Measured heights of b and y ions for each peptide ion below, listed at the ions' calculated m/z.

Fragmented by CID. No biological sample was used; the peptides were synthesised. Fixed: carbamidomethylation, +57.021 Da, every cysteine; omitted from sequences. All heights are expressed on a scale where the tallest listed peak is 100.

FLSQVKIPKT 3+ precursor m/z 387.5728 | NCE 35
Mz=120.066 intensity=9 annotation=y1
Mz=261.160 intensity=11 annotation=b2
Mz=345.213 intensity=2 annotation=y3
Mz=348.192 intensity=1 annotation=b3
Mz=450.779 intensity=100 annotation=y8²⁺
Mz=458.297 intensity=1 annotation=y4
Mz=507.321 intensity=17 annotation=y9²⁺
Mz=521.326 intensity=1 annotation=b9²⁺
Mz=685.461 intensity=2 annotation=y6

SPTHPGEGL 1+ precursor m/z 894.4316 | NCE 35
Mz=375.187 intensity=2 annotation=y4
Mz=423.199 intensity=41 annotation=b4
Mz=472.240 intensity=100 annotation=y5
Mz=520.251 intensity=3 annotation=b5
Mz=577.273 intensity=3 annotation=b6
Mz=609.299 intensity=63 annotation=y6
Mz=706.315 intensity=44 annotation=b7
Mz=710.347 intensity=33 annotation=y7
Mz=763.337 intensity=15 annotation=b8
Mz=807.400 intensity=5 annotation=y8

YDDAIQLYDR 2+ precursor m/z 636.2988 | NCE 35
Mz=279.098 intensity=10 annotation=b2
Mz=290.146 intensity=11 annotation=y2
Mz=394.124 intensity=13 annotation=b3
Mz=453.209 intensity=38 annotation=y3
Mz=465.162 intensity=23 annotation=b4
Mz=566.293 intensity=40 annotation=y4
Mz=578.246 intensity=37 annotation=b5
Mz=694.352 intensity=100 annotation=y5
Mz=706.304 intensity=15 annotation=b6
Mz=807.436 intensity=39 annotation=y6
Mz=819.388 intensity=20 annotation=b7
Mz=878.473 intensity=10 annotation=y7
Mz=982.452 intensity=10 annotation=b8
Mz=993.500 intensity=30 annotation=y8
Mz=1097.479 intensity=5 annotation=b9
Mz=1108.527 intensity=3 annotation=y9

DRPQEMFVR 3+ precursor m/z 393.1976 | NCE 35
Mz=175.119 intensity=6 annotation=y1
Mz=185.098 intensity=2 annotation=b3²⁺
Mz=211.132 intensity=7 annotation=y3²⁺
Mz=249.127 intensity=7 annotation=b4²⁺
Mz=272.135 intensity=14 annotation=b2
Mz=274.187 intensity=16 annotation=y2
Mz=276.652 intensity=22 annotation=y4²⁺
Mz=313.648 intensity=53 annotation=b5²⁺
Mz=341.173 intensity=26 annotation=y5²⁺
Mz=379.169 intensity=45 annotation=b6²⁺
Mz=421.256 intensity=100 annotation=y3
Mz=452.703 intensity=20 annotation=b7²⁺
Mz=453.729 intensity=14 annotation=y7²⁺
Mz=497.247 intensity=11 annotation=b4
Mz=502.237 intensity=5 annotation=b8²⁺
Mz=531.779 intensity=2 annotation=y8²⁺
Mz=552.296 intensity=38 annotation=y4
Mz=626.289 intensity=37 annotation=b5
Mz=681.339 intensity=9 annotation=y5
Mz=757.330 intensity=4 annotation=b6

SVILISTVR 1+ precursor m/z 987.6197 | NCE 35
Mz=300.192 intensity=48 annotation=b3
Mz=375.235 intensity=6 annotation=y3
Mz=413.276 intensity=100 annotation=b4
Mz=462.267 intensity=14 annotation=y4
Mz=526.360 intensity=41 annotation=b5
Mz=575.351 intensity=14 annotation=y5
Mz=613.392 intensity=7 annotation=b6
Mz=688.435 intensity=16 annotation=y6
Mz=714.440 intensity=6 annotation=b7
Mz=801.519 intensity=10 annotation=y7
Mz=813.508 intensity=4 annotation=b8
Mz=900.588 intensity=1 annotation=y8

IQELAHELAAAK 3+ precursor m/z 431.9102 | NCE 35
Mz=242.150 intensity=11 annotation=b2
Mz=346.690 intensity=3 annotation=b6²⁺
Mz=360.224 intensity=2 annotation=y4
Mz=370.208 intensity=4 annotation=y7²⁺
Mz=371.193 intensity=2 annotation=b3
Mz=405.727 intensity=4 annotation=y8²⁺
Mz=411.211 intensity=2 annotation=b7²⁺
Mz=462.269 intensity=8 annotation=y9²⁺
Mz=473.308 intensity=2 annotation=y5
Mz=526.790 intensity=100 annotation=y10²⁺
Mz=590.820 intensity=38 annotation=y11²⁺
Mz=602.351 intensity=4 annotation=y6
Mz=739.410 intensity=1 annotation=y7
Mz=810.447 intensity=1 annotation=y8

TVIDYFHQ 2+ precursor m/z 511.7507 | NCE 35
Mz=201.123 intensity=30 annotation=b2
Mz=284.135 intensity=3 annotation=y2
Mz=314.207 intensity=7 annotation=b3
Mz=411.693 intensity=12 annotation=y6²⁺
Mz=429.234 intensity=4 annotation=b4
Mz=431.204 intensity=8 annotation=y3
Mz=592.298 intensity=4 annotation=b5
Mz=594.267 intensity=6 annotation=y4
Mz=709.294 intensity=21 annotation=y5
Mz=739.366 intensity=2 annotation=b6
Mz=822.378 intensity=100 annotation=y6
Mz=876.425 intensity=2 annotation=b7

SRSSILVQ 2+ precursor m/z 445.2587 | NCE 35
Mz=147.076 intensity=33 annotation=y1
Mz=244.140 intensity=1 annotation=b2
Mz=246.145 intensity=21 annotation=y2
Mz=322.690 intensity=1 annotation=b6²⁺
Mz=359.229 intensity=11 annotation=y3
Mz=372.224 intensity=9 annotation=b7²⁺
Mz=418.204 intensity=3 annotation=b4
Mz=531.289 intensity=13 annotation=b5
Mz=644.373 intensity=32 annotation=b6
Mz=646.377 intensity=2 annotation=y6
Mz=743.441 intensity=100 annotation=b7

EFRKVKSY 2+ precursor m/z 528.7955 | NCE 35
Mz=182.081 intensity=5 annotation=y1
Mz=248.642 intensity=2 annotation=y4²⁺
Mz=269.113 intensity=17 annotation=y2
Mz=312.689 intensity=2 annotation=y5²⁺
Mz=330.695 intensity=7 annotation=b5²⁺
Mz=390.740 intensity=3 annotation=y6²⁺
Mz=394.742 intensity=54 annotation=b6²⁺
Mz=397.208 intensity=9 annotation=y3
Mz=433.219 intensity=4 annotation=b3
Mz=438.259 intensity=35 annotation=b7²⁺
Mz=464.274 intensity=100 annotation=y7²⁺
Mz=496.277 intensity=4 annotation=y4
Mz=561.314 intensity=4 annotation=b4
Mz=624.372 intensity=6 annotation=y5
Mz=660.383 intensity=16 annotation=b5
Mz=780.473 intensity=1 annotation=y6
Mz=788.478 intensity=22 annotation=b6